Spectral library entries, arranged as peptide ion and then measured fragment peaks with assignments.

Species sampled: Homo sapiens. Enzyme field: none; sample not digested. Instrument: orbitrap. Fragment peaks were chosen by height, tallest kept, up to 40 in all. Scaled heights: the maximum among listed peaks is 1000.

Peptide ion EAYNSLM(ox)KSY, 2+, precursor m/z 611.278
102.06: 57 = a(1)+ | 129.10: 205 | 136.08: 1000 = imm. Y | 155.08: 96 | 165.05: 79 | 173.09: 227 = a(2)+
182.08: 213 = y(1)+ | 183.08: 80 = b(2)-H2O+ | 201.09: 187 = b(2)+ | 202.08: 31 = int. NS | 207.11: 26 | 212.14: 62
218.80: 72 | 251.10: 25 = y(2)-H2O+ | 261.13: 48 = int. LM(ox) | 269.11: 60 = y(2)+ | 276.14: 201 = int. M(ox)K | 278.11: 112 = int. YN
318.14: 31 | 346.14: 44 = b(3)-H2O+ | 355.07: 63 | 356.07: 36 | 363.17: 26 = int. M(ox)KS | 397.21: 148 = y(3)+
415.16: 31 | 462.20: 36 = int. NSLM(ox) | 476.25: 26 = int. SLM(ox)K | 529.20: 71 | 544.24: 141 = y(4)+ | 547.21: 43 = b(5)-H2O+
563.28: 30 | 643.29: 27 | 657.33: 32 = y(5)+ | 660.30: 31 = b(6)-H2O+ | 744.35: 126 = y(6)+ | 777.38: 26
840.40: 30 = y(7)-H2O+ | 841.39: 23 = y(7)-NH3+ | 858.40: 81 = y(7)+ | 1022.47: 24 = b(9)-H2O+
Probability correct: 0.99